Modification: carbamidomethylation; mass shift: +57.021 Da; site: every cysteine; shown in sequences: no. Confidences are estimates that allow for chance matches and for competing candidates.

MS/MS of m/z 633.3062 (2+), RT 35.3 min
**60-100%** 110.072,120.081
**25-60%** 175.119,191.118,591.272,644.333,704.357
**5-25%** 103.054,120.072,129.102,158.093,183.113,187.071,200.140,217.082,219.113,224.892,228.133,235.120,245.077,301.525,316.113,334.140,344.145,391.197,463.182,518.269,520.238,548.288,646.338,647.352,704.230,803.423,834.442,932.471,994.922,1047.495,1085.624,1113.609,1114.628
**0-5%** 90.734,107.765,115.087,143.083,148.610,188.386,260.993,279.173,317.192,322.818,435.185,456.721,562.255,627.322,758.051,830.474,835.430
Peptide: FADEVIAESER (confidence 99%)
Mods: none; Theoretical neutral mass: 1264.5935 Da; Precursor mass error: +3.4 ppm; Explained intensity: 56%; Bonds covered: 8 of 10; Observed mass: 1264.598 Da; Order not fixed by the main ion series: F1-A2, S9-E10
Fragment assignments: 120.081 (F immonium) | 158.093 (y1-NH3) | 175.119 (y1) | 187.071 (internal-AD) | 191.118 (a2) | 217.082 (internal-ES) | 219.113 (b2) | 245.077 (internal-DE) | 316.113 (internal-ADE) | 334.140 (b3) | 344.145 (internal-DEV) | 391.197 (y3) | 435.185 (a4) | 463.182 (b4) | 520.238 (y4) | 562.255 (b5) | 591.272 (y5) | 704.357 (y6) | 803.423 (y7) | 932.471 (y8) | 1047.495 (y9)

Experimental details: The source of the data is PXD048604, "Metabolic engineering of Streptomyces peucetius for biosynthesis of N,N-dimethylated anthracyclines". Organism(s): Streptomyces peucetius subsp. caesius. Digested with trypsin. Fragmentation by HCD; spectra measured on Q Exactive HF.